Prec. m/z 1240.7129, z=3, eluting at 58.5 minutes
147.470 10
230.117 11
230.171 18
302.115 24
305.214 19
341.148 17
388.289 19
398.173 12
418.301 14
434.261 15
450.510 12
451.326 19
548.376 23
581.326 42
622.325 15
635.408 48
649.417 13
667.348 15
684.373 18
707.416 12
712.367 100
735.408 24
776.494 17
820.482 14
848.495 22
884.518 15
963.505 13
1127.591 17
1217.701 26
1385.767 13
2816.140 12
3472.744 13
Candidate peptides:
1) (+304.21)-EFMPPGLQELIPFVK(+304.21)PAPIDQEPSK(+304.21): fairly confident
Modified residues: a TMTpro tag on the N-terminus, a TMTpro tag on K15 and a TMTpro tag on K25
Formula: C155[13C]21H278N32[15N]6O46S
Calculated mass: 3719.0830 Da
Share of listed intensity explained: 45%
Backbone bonds with an ion: 7 of 24
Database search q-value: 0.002
Protein: Serine--tRNA ligase, cytoplasmic (Sars1, P26638)
Protein's organism: Mus musculus
Neutral mass: 3719.117 Da
Order not shown by the fragments: P4-G6, L7-K15, P16-E22, P23-S24
Explained peaks:
712.367 → b3
635.408 → y3
581.326 → b2
305.214 → whole tag
451.326 → y1
684.373 → a3
434.261 → b1
622.325 → int PPGLQE
1385.767 → y10
963.505 → b6

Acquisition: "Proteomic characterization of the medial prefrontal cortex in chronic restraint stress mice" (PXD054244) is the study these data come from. Biological source: Mus musculus. The enzyme used for digestion was trypsin. Instrument: Orbitrap Fusion Lumos.